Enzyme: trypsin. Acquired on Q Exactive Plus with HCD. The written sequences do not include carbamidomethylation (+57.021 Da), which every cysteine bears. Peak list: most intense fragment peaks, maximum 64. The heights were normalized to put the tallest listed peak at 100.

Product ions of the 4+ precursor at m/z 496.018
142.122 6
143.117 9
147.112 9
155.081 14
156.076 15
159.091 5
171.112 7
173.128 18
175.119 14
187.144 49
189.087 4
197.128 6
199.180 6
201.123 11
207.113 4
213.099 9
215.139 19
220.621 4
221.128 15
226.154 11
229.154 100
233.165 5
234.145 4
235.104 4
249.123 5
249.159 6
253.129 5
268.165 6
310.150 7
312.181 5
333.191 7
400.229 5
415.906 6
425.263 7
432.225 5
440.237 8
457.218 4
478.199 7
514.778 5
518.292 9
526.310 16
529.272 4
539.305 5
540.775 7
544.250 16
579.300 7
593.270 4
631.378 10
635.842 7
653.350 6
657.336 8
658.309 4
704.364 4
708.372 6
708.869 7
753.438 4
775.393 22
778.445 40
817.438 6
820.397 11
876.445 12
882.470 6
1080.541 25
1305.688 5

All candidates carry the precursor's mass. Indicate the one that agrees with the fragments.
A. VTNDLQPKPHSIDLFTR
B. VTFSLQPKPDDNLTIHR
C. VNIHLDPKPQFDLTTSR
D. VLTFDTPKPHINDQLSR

B
Matched b and y fragment ions: 2 for A, 11 for B, 1 for C and 1 for D.

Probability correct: 0.99
Interpreted peaks:
175.119 → y1
312.181 → y2
425.263 → y3
526.310 → y4
753.438 → y6
1080.541 → y9
540.775 → y9^2
1305.688 → y11
653.350 → y11^2
817.438 → y14^2
201.123 → b2
708.372 → y12-H2O^2
708.869 → y12-NH3^2
173.128 → a2